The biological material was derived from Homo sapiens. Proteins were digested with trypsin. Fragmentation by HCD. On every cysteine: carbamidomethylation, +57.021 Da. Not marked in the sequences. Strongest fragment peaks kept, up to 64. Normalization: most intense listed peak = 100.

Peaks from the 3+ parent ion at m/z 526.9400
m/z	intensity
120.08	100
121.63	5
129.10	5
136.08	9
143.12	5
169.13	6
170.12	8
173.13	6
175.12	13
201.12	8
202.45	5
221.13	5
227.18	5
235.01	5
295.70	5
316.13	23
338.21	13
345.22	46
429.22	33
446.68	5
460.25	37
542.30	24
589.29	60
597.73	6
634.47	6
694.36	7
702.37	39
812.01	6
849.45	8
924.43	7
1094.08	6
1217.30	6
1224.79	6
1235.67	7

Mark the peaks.
y1 (175.12); y3 (345.22); y4 (460.25); y5 (589.29); y6 (702.37); y7 (849.45); b2 (316.13); b3 (429.22); b4 (542.30); int IS-28 (173.13); int IS (201.12); int LI (227.18); imm(F) (120.08)

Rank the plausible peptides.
{"(+42.01)-LCLISTFLEDGIR": "90%"}

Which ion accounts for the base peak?
m/z 120.08 is labelled imm(F), which refers to the immonium ion of phenylalanine.